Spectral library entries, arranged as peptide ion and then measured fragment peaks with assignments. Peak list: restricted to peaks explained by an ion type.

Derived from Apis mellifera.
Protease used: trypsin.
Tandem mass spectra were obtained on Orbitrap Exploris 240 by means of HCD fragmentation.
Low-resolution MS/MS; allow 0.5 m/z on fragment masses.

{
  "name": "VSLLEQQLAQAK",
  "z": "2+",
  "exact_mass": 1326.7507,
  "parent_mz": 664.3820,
  "moz": [129.21,147.20,159.18,169.15,187.19,218.22,282.19,300.23,328.19,329.24,346.28,385.31,417.30,530.35,641.39,915.57],
  "RelativeIntensity": [46.7,46.1,46.4,29.1,50.4,32.4,100.0,28.7,28.1,29.7,33.0,21.7,50.1,31.0,23.3,25.0],
  "ion": ["y1-H2O","y1","a2","b2-H2O","b2","y2","b3-H2O","b3","y3-H2O","y3-NH3","y3","a4","y4","y5","y6-NH3","y8"]
}
Assignment confidence: near certain, 99%

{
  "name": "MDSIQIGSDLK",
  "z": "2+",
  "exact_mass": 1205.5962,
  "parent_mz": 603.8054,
  "moz": [129.20,147.19,219.16,229.13,242.23,247.12,260.25,316.18,334.17,375.21,419.31,429.25,444.26,462.25,501.34,519.32,520.33,614.36,632.43,633.38,742.45,743.46,744.44,760.50,761.41,873.58,960.65,961.59,1075.70,1076.67],
  "RelativeIntensity": [30.4,48.0,41.5,11.6,51.5,93.3,99.3,74.2,65.8,16.6,15.2,13.3,17.2,22.7,21.2,100.0,20.2,13.3,69.3,19.7,21.2,59.9,18.1,30.4,14.3,13.8,27.5,15.1,20.2,13.1],
  "ion": ["y1-H2O","y1","a2","b2-H2O","y2-H2O","b2","y2","b3-H2O","b3","y3","a4","b4-H2O","y4-H2O","y4","y5-H2O","y5","y5 13C","y6-H2O","y6","y6 13C","y7-H2O","y7-NH3","y7-NH3 13C","y7","y7 13C","y8","y9","y9 13C","y10","y10 13C"]
}
Assignment confidence: near certain, 99%

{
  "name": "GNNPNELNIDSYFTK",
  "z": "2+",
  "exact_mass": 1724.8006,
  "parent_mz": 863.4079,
  "moz": [136.18,147.18,155.18,172.16,230.21,248.29,258.18,269.19,366.24,395.28,558.30,645.38,760.32,987.58,1100.67],
  "RelativeIntensity": [100.0,26.4,12.8,22.2,17.1,20.2,12.8,12.4,12.2,24.7,14.6,19.3,14.1,19.8,13.8],
  "ion": ["Y immonium","y1","b2-NH3","b2","y2-H2O","y2","a3","b3-NH3","b4-NH3","y3","y4","y5","y6","y8","y9"]
}
Assignment confidence: near certain, 99%

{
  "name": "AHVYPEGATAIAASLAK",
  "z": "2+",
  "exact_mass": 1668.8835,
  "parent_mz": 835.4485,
  "moz": [136.17,147.18,181.17,192.13,201.12,209.17,218.25,280.24,290.24,308.30,331.23,400.31,418.30,443.30,471.26,489.33,560.37,673.44,744.57,845.57,973.69,997.56,1199.77,1200.77,1362.89,1363.85],
  "RelativeIntensity": [9.2,6.1,10.5,15.6,3.7,100.0,5.6,3.6,4.8,80.3,3.2,3.4,5.6,6.4,8.4,3.8,8.3,4.8,4.2,2.9,2.7,4.0,20.8,10.8,5.9,3.5],
  "ion": ["Y immonium","y1","a2","b2-NH3","y2-NH3","b2","y2","a3","b3-H2O","b3","y3","y4-H2O","y4","a4","b4","y5","y6","y7","y8","y9","y11","b10","y13","y13 13C","y14","y14 13C"]
}
Assignment confidence: near certain, 99%

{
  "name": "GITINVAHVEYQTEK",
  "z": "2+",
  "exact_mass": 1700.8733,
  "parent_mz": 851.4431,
  "moz": [136.17,143.22,147.23,171.20,254.21,258.26,272.28,276.22,367.24,377.29,482.28,505.35,668.40,780.49,797.42,806.50,896.54,1033.60,1034.64,1035.61,1104.65],
  "RelativeIntensity": [17.5,77.3,37.9,52.5,79.2,29.7,100.0,18.2,28.0,40.3,12.6,17.2,22.3,12.7,27.9,11.7,20.5,26.9,43.9,23.6,26.8],
  "ion": ["Y immonium","a2","y1","b2","b3-H2O","y2-H2O","b3","y2","b4-H2O","y3","b5-NH3","y4","y5","y6-NH3","y6","b8","y7","y8","b10","b10 13C","y9"]
}
Assignment confidence: near certain, 99%